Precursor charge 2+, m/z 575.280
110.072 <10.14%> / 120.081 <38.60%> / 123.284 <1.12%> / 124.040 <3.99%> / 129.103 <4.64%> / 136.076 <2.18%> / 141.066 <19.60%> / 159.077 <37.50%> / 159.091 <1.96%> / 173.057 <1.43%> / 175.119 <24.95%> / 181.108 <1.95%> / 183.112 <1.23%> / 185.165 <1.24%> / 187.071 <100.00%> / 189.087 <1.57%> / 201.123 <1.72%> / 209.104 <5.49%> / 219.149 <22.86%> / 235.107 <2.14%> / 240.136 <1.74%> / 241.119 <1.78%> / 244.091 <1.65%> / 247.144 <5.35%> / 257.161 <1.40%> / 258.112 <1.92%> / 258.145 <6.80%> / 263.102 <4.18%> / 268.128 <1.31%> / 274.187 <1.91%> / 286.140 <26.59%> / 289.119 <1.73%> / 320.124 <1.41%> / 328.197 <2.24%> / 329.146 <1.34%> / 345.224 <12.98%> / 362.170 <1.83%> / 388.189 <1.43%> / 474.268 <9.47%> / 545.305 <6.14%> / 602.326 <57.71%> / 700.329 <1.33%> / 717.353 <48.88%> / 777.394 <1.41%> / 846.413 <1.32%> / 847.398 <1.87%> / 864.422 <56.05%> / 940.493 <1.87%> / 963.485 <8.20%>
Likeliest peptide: GEVFDGAEAVR 99%
Calculated monoisotopic mass: 1148.5462 Da | Cleavages seen: 9 of 10
Fragment annotation: y1 = 175.119, y2 = 274.187, y3 = 345.224, y4 = 474.268, y5 = 545.305, y6 = 602.326, y7 = 717.353, y8 = 864.422, y9 = 963.485, b2 = 187.071, b3 = 286.140, y2-NH3 = 257.161, y3-NH3 = 328.197, y7-NH3 = 700.329, y8-H2O = 846.413, y8-NH3 = 847.398, b3-H2O = 268.128, a2 = 159.077, a3 = 258.145, internal-DG = 173.057, internal-VF-CO = 219.149, internal-FD-CO = 235.107, internal-DGA = 244.091, internal-VF = 247.144, internal-FD = 263.102, internal-FDG = 320.124, internal-GAEA = 329.146, internal-VFD = 362.170, immonium F = 120.081

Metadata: Cleaved with trypsin. The peptides were measured on Q Exactive.